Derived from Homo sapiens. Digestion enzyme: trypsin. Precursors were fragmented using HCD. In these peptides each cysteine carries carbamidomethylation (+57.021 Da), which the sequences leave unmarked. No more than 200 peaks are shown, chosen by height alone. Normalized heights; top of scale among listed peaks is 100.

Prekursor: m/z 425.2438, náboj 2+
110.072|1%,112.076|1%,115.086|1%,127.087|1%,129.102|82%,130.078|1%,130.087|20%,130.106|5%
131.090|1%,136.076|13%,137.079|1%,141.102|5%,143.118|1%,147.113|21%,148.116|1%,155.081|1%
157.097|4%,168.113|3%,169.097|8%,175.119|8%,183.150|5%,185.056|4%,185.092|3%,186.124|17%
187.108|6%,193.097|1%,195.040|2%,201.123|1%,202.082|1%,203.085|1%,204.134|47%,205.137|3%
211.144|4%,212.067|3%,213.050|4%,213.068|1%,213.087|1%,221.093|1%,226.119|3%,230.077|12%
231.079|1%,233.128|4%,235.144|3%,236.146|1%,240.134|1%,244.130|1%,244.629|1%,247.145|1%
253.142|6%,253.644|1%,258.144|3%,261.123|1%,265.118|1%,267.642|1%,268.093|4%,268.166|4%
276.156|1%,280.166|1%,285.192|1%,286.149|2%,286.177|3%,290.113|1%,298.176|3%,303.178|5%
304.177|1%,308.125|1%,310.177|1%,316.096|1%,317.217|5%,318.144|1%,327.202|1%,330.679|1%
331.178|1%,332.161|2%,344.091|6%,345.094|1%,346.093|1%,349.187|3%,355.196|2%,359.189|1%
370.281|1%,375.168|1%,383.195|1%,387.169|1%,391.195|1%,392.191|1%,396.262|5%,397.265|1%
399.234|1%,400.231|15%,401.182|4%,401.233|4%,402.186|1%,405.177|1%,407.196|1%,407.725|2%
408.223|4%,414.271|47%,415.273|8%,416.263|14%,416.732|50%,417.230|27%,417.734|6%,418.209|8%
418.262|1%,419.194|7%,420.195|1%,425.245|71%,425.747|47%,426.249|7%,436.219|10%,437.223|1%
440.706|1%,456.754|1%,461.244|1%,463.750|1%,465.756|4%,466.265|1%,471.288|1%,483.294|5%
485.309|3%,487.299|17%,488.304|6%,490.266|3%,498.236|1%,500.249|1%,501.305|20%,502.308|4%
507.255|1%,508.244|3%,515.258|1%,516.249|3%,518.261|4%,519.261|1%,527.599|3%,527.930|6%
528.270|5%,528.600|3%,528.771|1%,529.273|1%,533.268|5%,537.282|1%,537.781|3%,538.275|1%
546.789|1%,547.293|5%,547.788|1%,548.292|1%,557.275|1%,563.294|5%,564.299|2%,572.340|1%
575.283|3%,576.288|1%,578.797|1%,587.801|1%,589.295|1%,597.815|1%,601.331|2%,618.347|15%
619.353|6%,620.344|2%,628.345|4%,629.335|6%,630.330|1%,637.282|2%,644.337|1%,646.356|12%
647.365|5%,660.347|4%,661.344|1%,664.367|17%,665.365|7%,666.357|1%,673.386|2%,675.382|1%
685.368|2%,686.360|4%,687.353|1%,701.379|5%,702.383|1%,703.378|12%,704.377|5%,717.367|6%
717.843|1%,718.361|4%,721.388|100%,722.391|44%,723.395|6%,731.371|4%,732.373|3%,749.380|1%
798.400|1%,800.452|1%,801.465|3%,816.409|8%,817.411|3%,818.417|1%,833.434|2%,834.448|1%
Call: KGYSPLGK (prob. 0.99)
Modified residues: none | Theoretical neutral mass: 848.4756 Da | Mass error: -3.0 ppm | Precursor neutral mass: 848.473 Da | Order not fixed by the main ion series: none
Identified fragments: y1-H2O 129.102 | y1-NH3 130.087 | y1-H2O iso1 130.106 | y1-NH3 iso1 131.090 | immonium Y 136.076 | immonium Y iso1 137.079 | y1 147.113 | y1 iso1 148.116 | int(SP-CO) 157.097 | b2-H2O 168.113 | b2-NH3 169.097 | int(PL-CO) 183.150 | int(SP) 185.092 | b2 186.124 | y2-NH3 187.108 | int(GY-CO) 193.097 | y2 204.134 | y2 iso1 205.137 | int(PL) 211.144 | int(GY) 221.093 | int(PLG) 268.166 | int(SPL-H2O) 280.166 | int(GYS-H2O) 290.113 | int(SPL) 298.176 | int(GYS) 308.125 | y3 317.217 | b3-H2O 331.178 | b3-NH3 332.161 | b3 349.187 | int(SPLG) 355.196 | y4-H2O 396.262 | y4-H2O iso1 397.265 | int(GYSP) 405.177 | a4 408.223 | y4 414.271 | y4 iso1 415.273 | p-NH3 2+ 416.732 | p-NH3 2+ iso1 417.230 | p-NH3 2+ iso2 417.734 | b4-H2O 418.209 | b4-NH3 419.194 | b4-NH3 iso1 420.195 | p 2+ 425.245 | p 2+ iso1 425.747 | p 2+ iso2 426.249 | b4 436.219 | b4 iso1 437.223 | y5-H2O 483.294 | y5 501.305 | y5 iso1 502.308 | b5-H2O 515.258 | b5-NH3 516.249 | b5 533.268 | b6-H2O 628.345 | b6-NH3 629.335 | b6 646.356 | b6 iso1 647.365 | y6 664.367 | y6 iso1 665.365 | a7 675.382 | b7-H2O 685.368 | b7 703.378 | b7 iso1 704.377 | y7 721.388 | y7 iso1 722.391 | y7 iso2 723.395